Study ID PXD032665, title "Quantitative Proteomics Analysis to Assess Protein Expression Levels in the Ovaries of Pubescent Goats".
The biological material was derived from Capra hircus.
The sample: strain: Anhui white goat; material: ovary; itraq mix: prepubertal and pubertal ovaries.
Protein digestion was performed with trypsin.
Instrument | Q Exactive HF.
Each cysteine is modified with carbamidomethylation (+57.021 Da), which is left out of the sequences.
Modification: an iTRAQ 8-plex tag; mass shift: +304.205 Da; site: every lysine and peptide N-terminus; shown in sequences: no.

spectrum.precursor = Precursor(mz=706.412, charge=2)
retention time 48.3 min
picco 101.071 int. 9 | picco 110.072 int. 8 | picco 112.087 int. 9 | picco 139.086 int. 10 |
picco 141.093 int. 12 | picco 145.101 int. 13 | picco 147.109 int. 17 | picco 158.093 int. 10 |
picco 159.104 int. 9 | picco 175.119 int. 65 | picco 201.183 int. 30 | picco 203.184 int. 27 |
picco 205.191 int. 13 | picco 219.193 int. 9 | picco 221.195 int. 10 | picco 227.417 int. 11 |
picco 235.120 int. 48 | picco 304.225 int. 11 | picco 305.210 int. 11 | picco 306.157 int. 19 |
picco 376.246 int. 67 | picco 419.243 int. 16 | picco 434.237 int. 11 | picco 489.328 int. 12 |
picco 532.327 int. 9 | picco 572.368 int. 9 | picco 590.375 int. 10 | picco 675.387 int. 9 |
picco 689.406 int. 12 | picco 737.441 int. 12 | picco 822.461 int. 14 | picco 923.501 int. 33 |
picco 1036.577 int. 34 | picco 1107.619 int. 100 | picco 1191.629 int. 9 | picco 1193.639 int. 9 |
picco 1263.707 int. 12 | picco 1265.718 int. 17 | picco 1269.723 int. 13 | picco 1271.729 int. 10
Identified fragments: 101.071 [Imm-Q], 112.087 [Imm-R-NH3], 158.093 [y1-NH3+], 175.119 [y1+], 305.210 [cleaved tag], 376.246 [b1+], 434.237 [y4+], 489.328 [b2+], 572.368 [b3-H2O+], 590.375 [b3+], 675.387 [y6+], 737.441 [b4+], 822.461 [y7+], 923.501 [y8+], 1036.577 [y9+]
Assignment: AITFLQSATR [secure, 99%]
Modified residues: only the fixed ones; Theoretical neutral mass: 1410.8138 Da; Intensity explained: 41%; Cleavages seen: 6 of 9; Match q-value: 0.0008; Order taken from the database: L5-Q6, S7-T9